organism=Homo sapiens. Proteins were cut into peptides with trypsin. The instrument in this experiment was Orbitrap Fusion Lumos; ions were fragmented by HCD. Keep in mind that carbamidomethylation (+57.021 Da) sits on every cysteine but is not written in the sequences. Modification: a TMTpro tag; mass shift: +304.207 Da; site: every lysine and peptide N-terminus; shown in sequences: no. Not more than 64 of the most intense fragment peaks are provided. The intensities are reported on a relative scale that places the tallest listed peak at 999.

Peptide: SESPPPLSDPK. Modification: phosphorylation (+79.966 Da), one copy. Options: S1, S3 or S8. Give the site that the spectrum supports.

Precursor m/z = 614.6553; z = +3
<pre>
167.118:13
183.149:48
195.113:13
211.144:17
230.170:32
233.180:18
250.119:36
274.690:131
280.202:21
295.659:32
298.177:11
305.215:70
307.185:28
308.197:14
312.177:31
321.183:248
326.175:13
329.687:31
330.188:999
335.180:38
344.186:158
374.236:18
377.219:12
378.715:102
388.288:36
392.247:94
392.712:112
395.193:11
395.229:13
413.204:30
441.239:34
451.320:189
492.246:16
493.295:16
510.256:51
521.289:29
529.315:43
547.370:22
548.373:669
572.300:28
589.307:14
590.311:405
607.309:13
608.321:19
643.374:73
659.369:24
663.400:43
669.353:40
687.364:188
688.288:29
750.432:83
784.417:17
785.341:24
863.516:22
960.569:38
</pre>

S3, not S1, is consistent with b1 at 392.247 and b2 at 521.289. Compatible with y7²⁺ at 529.315, y4 at 750.432 and y6 at 960.569: S3. Not compatible: S8. The modification lies on S3, hence SES[+79.9663]PPPLSDPK.

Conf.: very strong, 99%
Peak assignments: 167.118 PP-CO internal | 183.149 PL-CO internal | 195.113 PP internal | 211.144 PL internal | 274.690 y2²⁺ | 298.177 PLS internal | 305.215 tag ion | 308.197 PPL internal | 392.247 b1 | 395.229 PPLS internal | 413.204 PLSD internal | 451.320 y1 | 493.295 a2 | 510.256 PPLSD internal | 521.289 b2 | 529.315 y7²⁺ | 548.373 y2 | 590.311 b3-H3PO4 | 607.309 PPPLSD internal | 663.400 y3 | 687.364 b4-H3PO4 | 688.288 b3 | 750.432 y4 | 784.417 b5-H3PO4 | 785.341 b4 | 863.516 y5 | 960.569 y6